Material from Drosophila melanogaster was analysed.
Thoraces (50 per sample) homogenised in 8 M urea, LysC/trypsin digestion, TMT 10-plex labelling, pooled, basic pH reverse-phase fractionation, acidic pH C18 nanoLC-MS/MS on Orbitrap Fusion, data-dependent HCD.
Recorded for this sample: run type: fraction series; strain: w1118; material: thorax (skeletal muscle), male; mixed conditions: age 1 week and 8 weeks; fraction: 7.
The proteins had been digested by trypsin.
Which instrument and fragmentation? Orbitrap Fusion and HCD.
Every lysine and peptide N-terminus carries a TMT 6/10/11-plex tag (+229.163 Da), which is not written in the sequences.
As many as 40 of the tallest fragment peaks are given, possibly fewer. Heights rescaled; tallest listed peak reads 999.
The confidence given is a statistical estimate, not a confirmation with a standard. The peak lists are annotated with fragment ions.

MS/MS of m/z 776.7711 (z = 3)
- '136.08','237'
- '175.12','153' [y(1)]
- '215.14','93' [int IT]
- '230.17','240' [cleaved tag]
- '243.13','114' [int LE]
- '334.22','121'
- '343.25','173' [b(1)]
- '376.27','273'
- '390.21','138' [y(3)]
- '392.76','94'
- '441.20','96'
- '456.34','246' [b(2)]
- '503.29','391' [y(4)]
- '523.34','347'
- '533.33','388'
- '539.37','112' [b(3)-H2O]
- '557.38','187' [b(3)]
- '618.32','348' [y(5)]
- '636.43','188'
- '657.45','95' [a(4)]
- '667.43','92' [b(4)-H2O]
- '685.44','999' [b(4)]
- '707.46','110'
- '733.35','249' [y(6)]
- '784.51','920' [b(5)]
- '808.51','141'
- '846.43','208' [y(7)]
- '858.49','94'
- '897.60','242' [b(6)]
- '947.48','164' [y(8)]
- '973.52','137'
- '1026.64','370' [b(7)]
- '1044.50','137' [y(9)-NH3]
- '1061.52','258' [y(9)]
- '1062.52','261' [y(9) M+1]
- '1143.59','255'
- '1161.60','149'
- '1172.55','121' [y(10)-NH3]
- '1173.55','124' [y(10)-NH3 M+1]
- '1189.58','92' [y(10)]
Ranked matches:
  LITQVLELQNTLDDLSQR (prob. 99%)
Mods: only the fixed ones | Calculated monoisotopic mass: 2327.2899 Da | Precursor mass error: +0.7 ppm | Bond coverage: 16 of 17 | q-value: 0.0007 | Source protein: GEO08385p1 (Dmel\CG5934, Q9VB51) | Residues: 75-92 | Measured neutral mass: 2327.291 Da | Residues the ladder does not order: S16-Q17